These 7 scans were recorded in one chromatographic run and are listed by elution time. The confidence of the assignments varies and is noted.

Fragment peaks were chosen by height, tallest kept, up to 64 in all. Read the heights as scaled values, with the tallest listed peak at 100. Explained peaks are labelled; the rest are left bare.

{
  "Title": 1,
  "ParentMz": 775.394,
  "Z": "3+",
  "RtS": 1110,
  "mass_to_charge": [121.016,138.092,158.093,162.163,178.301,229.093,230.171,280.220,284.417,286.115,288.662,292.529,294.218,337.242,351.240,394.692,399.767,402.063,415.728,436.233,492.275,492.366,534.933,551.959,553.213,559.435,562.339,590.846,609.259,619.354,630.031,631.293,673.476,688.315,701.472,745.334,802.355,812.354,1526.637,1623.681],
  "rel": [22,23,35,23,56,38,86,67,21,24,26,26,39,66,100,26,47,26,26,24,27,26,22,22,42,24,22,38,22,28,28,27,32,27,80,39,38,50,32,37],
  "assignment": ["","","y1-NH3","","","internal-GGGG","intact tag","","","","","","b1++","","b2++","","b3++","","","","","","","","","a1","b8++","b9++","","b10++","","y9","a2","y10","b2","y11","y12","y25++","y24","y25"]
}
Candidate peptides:
* (tmt)-K(tmt)NPPGGGGGGGGGGGGGGGGGGGGGGR - 90%
Molecular formula: C86[13C]8H152N34[15N]2O33
Calculated monoisotopic mass: 2323.1532 Da

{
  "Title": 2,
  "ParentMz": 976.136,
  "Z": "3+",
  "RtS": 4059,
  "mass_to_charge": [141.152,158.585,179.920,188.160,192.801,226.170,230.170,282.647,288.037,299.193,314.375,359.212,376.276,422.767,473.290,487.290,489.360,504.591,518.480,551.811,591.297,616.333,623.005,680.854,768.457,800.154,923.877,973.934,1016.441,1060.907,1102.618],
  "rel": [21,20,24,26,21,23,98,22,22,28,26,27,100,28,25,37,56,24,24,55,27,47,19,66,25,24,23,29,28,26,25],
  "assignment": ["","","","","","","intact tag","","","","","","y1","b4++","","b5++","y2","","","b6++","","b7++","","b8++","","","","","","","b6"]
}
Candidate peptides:
* (tmt)-K(tmt)GAEEEEEEEDDDSEEEIK(tmt) - 90%
Molecular formula: C112[13C]12H195N24[15N]3O53
Calculated monoisotopic mass: 2925.3707 Da

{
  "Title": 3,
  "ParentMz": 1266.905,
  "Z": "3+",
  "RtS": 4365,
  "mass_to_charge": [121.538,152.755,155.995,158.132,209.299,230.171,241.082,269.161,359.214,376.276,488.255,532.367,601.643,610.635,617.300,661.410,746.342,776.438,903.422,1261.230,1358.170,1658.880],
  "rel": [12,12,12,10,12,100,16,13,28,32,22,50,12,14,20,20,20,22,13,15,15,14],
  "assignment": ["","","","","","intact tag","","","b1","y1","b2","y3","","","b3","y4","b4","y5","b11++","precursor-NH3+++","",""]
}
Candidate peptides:
* (tmt)-EEEEEGEK(tmt)EEEEEGQEEEEEEDEGVK(tmt) - 90%
Molecular formula: C146[13C]12H243N32[15N]3O72
Calculated monoisotopic mass: 3797.6743 Da

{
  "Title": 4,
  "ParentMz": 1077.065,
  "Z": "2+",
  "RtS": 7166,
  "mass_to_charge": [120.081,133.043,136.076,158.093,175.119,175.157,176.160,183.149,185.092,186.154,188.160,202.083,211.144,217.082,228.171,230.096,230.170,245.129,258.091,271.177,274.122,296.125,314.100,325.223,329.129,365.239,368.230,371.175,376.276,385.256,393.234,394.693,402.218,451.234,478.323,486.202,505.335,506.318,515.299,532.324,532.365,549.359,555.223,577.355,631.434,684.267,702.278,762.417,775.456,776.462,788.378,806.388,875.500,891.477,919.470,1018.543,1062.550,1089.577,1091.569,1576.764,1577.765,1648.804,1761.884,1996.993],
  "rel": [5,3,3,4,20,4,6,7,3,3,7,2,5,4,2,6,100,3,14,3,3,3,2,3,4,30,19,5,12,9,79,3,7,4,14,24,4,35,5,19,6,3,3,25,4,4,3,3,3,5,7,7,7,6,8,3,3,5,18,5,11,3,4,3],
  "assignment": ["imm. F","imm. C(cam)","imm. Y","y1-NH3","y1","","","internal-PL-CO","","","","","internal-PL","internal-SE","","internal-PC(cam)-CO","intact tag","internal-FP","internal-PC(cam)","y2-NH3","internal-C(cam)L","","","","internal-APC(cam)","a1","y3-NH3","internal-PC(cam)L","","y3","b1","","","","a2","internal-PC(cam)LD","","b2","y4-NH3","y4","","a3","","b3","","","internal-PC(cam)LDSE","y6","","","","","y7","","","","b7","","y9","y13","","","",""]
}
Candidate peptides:
* (tmt)-YIAPC(cam)LDSELTEFPLR - 99%
Molecular formula: C95[13C]4H154N21[15N]O29S
Calculated monoisotopic mass: 2152.1077 Da

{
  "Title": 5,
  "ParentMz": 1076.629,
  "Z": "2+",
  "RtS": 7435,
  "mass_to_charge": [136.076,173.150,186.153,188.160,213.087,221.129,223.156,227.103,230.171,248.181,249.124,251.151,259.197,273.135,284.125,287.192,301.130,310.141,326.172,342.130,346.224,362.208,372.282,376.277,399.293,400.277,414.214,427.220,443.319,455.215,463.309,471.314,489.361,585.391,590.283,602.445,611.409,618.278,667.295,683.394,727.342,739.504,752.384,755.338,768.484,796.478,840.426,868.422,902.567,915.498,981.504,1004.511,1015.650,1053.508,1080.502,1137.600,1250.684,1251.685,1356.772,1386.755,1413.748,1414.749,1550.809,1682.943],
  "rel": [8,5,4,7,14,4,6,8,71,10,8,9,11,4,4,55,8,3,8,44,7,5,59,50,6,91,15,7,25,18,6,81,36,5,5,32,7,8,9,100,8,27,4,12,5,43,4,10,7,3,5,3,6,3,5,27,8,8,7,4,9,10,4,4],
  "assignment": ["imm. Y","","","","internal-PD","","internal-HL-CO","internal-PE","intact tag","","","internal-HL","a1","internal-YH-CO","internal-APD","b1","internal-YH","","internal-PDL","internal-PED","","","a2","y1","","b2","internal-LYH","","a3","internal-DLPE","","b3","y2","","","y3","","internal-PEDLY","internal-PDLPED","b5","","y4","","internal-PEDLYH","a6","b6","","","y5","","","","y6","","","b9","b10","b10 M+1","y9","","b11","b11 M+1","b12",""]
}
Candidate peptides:
* (tmt)-GLAPDLPEDLYHLIK(tmt) - 99%
Molecular formula: C95[13C]8H164N20[15N]2O27
Calculated monoisotopic mass: 2151.2345 Da

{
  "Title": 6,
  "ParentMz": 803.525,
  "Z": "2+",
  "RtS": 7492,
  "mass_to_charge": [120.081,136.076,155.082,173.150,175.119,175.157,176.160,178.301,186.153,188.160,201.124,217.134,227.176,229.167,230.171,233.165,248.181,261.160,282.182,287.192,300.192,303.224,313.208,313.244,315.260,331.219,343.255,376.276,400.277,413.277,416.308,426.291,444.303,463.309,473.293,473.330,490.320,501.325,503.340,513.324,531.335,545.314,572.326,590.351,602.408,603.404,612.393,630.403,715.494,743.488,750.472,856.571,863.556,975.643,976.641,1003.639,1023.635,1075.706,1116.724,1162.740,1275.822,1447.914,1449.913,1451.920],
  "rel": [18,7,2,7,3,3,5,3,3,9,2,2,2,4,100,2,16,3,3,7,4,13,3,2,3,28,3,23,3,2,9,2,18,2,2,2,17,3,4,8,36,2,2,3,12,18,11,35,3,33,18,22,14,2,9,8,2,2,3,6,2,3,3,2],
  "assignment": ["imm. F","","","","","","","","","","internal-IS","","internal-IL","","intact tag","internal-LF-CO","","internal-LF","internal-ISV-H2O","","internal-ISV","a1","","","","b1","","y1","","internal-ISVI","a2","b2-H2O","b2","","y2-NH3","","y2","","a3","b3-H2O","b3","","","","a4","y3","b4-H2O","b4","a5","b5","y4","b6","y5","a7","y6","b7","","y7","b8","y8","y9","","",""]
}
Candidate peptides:
* (tmt)-TISVILFLNK(tmt) - 99%
Molecular formula: C71[13C]8H134N14[15N]2O18
Calculated monoisotopic mass: 1605.0271 Da

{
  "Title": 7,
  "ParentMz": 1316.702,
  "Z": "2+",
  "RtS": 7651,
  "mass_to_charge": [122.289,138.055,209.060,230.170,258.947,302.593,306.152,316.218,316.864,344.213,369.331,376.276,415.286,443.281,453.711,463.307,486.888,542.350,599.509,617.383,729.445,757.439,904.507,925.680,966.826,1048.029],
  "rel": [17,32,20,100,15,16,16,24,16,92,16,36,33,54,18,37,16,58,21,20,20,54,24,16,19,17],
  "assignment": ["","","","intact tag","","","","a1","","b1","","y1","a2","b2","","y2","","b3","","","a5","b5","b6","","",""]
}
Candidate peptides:
* (tmt)-NVVSQFVSSM(ox)SASADVLAMSK(tmt) - 50%
* (tmt)-NVVSQFVSSMSASADVLAM(ox)SK(tmt) - 40%
Same sequence; the site is what is uncertain.

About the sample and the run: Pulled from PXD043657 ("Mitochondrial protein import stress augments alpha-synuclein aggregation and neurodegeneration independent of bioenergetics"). Sample origin: Mus musculus. The sample: material: spinal cord, Triton X-100 insoluble fraction; extract: 0.5% Triton X-100 insoluble fraction. Protease for the digest: trypsin. Instrument | Orbitrap Fusion Lumos.